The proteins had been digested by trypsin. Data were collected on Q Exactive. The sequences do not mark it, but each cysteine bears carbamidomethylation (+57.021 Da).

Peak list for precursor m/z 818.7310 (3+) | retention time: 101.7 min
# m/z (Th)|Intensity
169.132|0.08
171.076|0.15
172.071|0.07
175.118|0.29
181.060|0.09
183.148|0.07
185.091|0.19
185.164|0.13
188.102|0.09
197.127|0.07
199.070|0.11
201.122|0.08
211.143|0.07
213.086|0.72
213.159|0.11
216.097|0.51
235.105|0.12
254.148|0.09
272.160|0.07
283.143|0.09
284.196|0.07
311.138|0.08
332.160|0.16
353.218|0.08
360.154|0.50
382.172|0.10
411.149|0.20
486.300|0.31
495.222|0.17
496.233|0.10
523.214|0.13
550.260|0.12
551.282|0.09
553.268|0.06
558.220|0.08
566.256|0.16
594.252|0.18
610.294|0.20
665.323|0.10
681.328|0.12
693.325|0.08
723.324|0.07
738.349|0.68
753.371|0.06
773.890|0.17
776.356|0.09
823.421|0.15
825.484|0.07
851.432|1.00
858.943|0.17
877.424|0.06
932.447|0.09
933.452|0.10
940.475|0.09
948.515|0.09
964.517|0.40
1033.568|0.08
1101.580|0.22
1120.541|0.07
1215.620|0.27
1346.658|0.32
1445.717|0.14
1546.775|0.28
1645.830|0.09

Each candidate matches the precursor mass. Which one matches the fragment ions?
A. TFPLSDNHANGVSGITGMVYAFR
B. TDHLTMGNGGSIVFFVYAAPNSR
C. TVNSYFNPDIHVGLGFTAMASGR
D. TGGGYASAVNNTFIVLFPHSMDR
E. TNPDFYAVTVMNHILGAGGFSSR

E (TNPDFYAVTVMNHILGAGGFSSR).

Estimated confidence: 99%
Identified fragments: 851.432 = y9; 213.086 = int(PD); 738.349 = y8; 216.097 = b2; 360.154 = int(PDF); 964.517 = y10; 1346.658 = y13; 175.118 = y1; 1546.775 = y15; 1215.620 = y12; 1101.580 = y11; 610.294 = y6; 411.149 = b4-NH3; 185.091 = int(PD-CO); 594.252 = int(PDFYA); 773.890 = y15^2+; 858.943 = y17^2+; 332.160 = int(TVM); 823.421 = y16^2+; 1445.717 = y14; 523.214 = int(PDFY); 681.328 = y7; 235.105 = int(YA); 199.070 = b2-NH3; 382.172 = int(FYA); 496.233 = int(MNHI); 665.323 = y13-NH3^2+; 940.475 = y18^2+; 254.148 = int(AVT-H2O); 1645.830 = y16; 188.102 = a2; 283.143 = int(FY-CO); 201.122 = int(VT); 558.220 = b5-NH3; 311.138 = int(FY); 693.325 = int(PDFYAV); 284.196 = int(ILG); 272.160 = int(AVT); 553.268 = y5